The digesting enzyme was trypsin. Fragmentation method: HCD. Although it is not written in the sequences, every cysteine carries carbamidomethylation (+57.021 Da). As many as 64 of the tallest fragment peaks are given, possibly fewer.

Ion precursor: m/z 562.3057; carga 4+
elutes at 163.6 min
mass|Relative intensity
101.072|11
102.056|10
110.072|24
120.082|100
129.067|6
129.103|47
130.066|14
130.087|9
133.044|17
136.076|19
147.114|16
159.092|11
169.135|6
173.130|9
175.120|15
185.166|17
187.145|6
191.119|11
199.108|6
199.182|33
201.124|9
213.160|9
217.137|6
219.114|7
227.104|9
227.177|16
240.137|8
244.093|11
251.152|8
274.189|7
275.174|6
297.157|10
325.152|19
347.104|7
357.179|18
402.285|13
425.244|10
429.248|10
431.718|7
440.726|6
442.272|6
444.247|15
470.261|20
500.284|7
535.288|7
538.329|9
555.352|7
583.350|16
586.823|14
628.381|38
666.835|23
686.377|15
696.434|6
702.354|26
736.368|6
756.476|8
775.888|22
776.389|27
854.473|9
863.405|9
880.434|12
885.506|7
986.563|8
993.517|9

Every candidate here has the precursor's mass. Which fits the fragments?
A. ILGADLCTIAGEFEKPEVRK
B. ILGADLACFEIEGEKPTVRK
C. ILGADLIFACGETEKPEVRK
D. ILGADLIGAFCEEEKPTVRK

Answer: C, ILGADLIFACGETEKPEVRK. Series b and y, matched ions: 8 for A, 6 for B, 13 for C and 8 for D.

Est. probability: 99%
Explained peaks: 101.072 GA-CO internal, 102.056 Imm-E, 120.082 Imm-F, 129.067 GA internal, 129.103 y1-H2O, 130.087 y1-NH3, 133.044 Imm-C(cam), 147.114 y1, 191.119 FA-CO internal, 199.108 PE-CO internal, 199.182 a2, 219.114 FA internal, 227.104 PE internal, 227.177 b2, 244.093 GAD internal, 347.104 CGE internal, 357.179 LGAD internal, 402.285 y3, 470.261 b5, 555.352 a6, 583.350 b6, 586.823 y10++, 628.381 y5, 666.835 y11++, 696.434 b7, 702.354 y12++, 756.476 y6, 775.888 y13++, 776.389 y13++ iso1, 986.563 y8